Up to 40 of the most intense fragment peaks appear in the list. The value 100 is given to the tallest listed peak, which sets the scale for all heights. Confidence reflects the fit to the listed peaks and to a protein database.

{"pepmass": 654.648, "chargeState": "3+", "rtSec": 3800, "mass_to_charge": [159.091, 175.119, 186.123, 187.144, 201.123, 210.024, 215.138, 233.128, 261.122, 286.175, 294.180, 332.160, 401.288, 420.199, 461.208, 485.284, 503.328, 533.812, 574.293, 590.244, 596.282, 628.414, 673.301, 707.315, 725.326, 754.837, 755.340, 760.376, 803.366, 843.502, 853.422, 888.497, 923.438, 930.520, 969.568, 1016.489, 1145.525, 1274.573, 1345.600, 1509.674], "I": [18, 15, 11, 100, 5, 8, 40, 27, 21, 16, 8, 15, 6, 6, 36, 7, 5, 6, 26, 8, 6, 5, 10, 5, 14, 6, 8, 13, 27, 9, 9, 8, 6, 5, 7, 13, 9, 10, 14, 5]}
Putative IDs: no reliable match

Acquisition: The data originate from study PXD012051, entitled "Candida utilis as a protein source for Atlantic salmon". The sample was prepared from Salmo salar. Atlantic salmon were fed a fishmeal control diet or diets with soybean meal and/or Candida utilis yeast to study distal intestine responses and plasma proteome changes. Plasma from four fish per diet (fishmeal, soybean meal, soybean meal plus 200 g/kg C. utilis, fishmeal plus 200 g/kg C. utilis) was sampled after 30 days of feeding and analysed by label-free proteomics. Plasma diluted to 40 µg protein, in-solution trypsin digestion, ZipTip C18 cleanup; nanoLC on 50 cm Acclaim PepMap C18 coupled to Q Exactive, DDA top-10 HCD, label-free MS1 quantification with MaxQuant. Experimental condition: material: blood plasma. The enzyme used for digestion was trypsin. Spectrometer: Q Exactive.